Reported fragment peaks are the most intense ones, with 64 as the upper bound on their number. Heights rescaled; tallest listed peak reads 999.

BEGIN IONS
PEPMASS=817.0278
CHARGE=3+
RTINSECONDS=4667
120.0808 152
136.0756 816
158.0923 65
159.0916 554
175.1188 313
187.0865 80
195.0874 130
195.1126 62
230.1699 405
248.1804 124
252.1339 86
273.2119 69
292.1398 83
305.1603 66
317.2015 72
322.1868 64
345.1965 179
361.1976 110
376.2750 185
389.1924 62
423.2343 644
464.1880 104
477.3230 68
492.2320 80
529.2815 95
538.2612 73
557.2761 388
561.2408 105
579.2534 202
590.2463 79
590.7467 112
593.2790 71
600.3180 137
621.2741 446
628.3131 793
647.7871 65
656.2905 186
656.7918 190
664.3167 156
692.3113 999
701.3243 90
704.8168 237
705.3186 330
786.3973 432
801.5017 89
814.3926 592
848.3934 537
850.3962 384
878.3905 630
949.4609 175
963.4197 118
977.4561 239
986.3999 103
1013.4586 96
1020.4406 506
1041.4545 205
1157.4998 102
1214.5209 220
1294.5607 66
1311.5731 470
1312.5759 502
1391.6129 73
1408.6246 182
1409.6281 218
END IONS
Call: [TMT6plex]-DM[Oxidation]EAWYPPGHGDFYDTFR 99%
Molecular formula: C110[13C]4H150N25[15N]O33S
Precursor mass error: -2.8 ppm
Bond coverage: 17 of 17
Measured neutral mass: 2448.062 Da
Ions assigned:
y1	175.1188
y2	322.1868
y3	423.2343
y4	538.2612
y5	701.3243
y6	848.3934
y7	963.4197
y8	1020.4406
y9	1157.4998
y9 2+	579.2534
y10	1214.5209
y11	1311.5731
y11 2+	656.2905
y12	1408.6246
y12 2+	704.8168
b1	345.1965
b2	492.2320
b3	621.2741
b4	692.3113
b5	878.3905
b6	1041.4545
y1-NH3	158.0923
y2-NH3	305.1603
b3-CH4SO	557.2761
b4-CH4SO	628.3131
b5-CH4SO	814.3926
b6-CH4SO	977.4561
a1	317.2015
a3	593.2790
a4	664.3167
a5	850.3962
a6	1013.4586
int(GH)	195.0874
int(PP)	195.1126
int(PPG)	252.1339
int(PGH)	292.1398
int(PPGH)	389.1924
int(PGHGD)	464.1880
int(PPGHGD)	561.2408
immonium F	120.0808
immonium Y	136.0756
immonium W	159.0916
tag ion	230.1699
y11 2+ M+1	656.7918
y12 2+ M+1	705.3186
y11 M+1	1312.5759
y12 M+1	1409.6281

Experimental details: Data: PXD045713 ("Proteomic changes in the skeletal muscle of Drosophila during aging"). The sample under study is from Drosophila melanogaster. Recorded for this sample: run type: fraction series; strain: w1118; material: thorax (skeletal muscle), male; mixed conditions: age 1 week and 8 weeks; fraction: 10. Digestion was done with trypsin. Fragmentation: HCD; instrument: Orbitrap Fusion.